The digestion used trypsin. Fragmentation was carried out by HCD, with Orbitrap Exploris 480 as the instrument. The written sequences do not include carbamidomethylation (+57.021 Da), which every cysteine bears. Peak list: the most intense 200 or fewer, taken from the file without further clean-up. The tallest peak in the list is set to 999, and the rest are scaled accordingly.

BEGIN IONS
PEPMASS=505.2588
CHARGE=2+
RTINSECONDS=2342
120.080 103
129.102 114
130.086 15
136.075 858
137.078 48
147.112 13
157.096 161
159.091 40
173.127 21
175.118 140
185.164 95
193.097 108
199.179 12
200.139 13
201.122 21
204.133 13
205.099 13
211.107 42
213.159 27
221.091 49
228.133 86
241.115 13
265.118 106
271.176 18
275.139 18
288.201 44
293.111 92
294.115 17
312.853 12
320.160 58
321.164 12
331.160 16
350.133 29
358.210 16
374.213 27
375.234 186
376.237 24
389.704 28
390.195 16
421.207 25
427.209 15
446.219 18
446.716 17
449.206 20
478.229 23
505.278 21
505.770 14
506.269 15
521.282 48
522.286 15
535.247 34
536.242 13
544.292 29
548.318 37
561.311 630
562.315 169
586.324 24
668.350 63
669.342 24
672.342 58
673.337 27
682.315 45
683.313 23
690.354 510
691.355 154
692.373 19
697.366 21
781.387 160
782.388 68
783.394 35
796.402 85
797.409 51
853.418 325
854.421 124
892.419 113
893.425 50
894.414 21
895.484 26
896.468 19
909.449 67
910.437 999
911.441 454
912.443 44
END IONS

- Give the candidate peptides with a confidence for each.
  VGYEWSLR
Est. probability: 0.99

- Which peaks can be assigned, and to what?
  175.12 = y(1); 288.20 = y(2); 375.23 = y(3); 561.31 = y(4); 690.35 = y(5); 853.42 = y(6); 427.21 = y(6)^2; 910.44 = y(7); 157.10 = b(2); 320.16 = b(3); 449.21 = b(4); 271.18 = y(2)-NH3; 358.21 = y(3)-NH3; 672.34 = y(5)-H2O; 892.42 = y(7)-H2O; 129.10 = a(2); 421.21 = a(4); 173.13 = internal-SL-CO; 193.10 = internal-GY-CO; 201.12 = internal-SL; 221.09 = internal-GY; 265.12 = internal-YE-CO; 293.11 = internal-YE; 350.13 = internal-GYE; 136.08 = immonium Y; 159.09 = immonium W; 137.08 = immonium Y M+1; 294.12 = internal-YE M+1; 321.16 = b(3) M+1; 376.24 = y(3) M+1; 562.32 = y(4) M+1; 691.36 = y(5) M+1; 854.42 = y(6) M+1; 893.43 = y(7)-H2O M+1; 911.44 = y(7) M+1; 912.44 = y(7) M+2

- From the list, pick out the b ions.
  b2, b3 and b4.

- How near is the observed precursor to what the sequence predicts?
  With a calculated m/z of 505.2587, the error comes to +0.2 ppm.